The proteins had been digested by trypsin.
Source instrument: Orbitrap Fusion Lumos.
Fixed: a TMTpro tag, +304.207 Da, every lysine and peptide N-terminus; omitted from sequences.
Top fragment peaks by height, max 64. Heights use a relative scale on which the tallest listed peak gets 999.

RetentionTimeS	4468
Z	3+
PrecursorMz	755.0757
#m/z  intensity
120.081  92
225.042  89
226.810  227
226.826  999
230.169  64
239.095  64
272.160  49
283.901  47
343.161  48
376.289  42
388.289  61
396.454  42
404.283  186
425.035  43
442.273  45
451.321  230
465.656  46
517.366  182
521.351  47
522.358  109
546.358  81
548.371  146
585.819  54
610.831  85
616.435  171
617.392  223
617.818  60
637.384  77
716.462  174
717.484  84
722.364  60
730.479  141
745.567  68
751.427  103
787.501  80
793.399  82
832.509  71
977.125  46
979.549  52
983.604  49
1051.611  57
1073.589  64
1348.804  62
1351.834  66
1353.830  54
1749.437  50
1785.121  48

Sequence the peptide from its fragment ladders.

The neutral mass of the precursor (m/z 755.0757, 3+) is 2262.205 Da.

Here is the y series, read from the C-terminus and starting from water plus a proton (19.018):
y1 451.321: +432.303 = K(+304.21)
y2 522.358: +71.037 = A
y3 637.384: +115.026 = D
y4 751.427: +114.043 = N
The whole peptide (MH+) lies 1511.79 above the last y ion, matching an open gap

b series, N-terminal end first, starting from the mass of a proton (1.007):
b1 404.283: +403.276 = V with the terminal +304.21
b2 517.366: +113.083 = L/I
b3 616.435: +99.069 = V
b4 717.484: +101.049 = T
b5 832.509: +115.025 = D
b6 979.549: +147.040 = M(+15.99)

From b 979.549, y 751.427 and the neutral mass: 533.24 = an open gap

That gives VLVTDM[+15.9949][533.24 Da]NDAK; these steps do not settle the rest. Leu and Ile weigh the same, so both are written L.

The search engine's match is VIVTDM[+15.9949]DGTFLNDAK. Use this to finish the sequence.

533.24 = DGTFL (calculated 533.249)
The whole peptide comes to 2262.206 Da, against 2262.205 measured.

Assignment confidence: 0.99
Marked peaks:
immonium F 120.08
LND internal 343.16
a1 376.29
b1 404.28
y1 451.32
b2 517.37
y2 522.36
b3 616.44
y3 637.38
b4 717.48
y4 751.43
b5 832.51
b6 979.55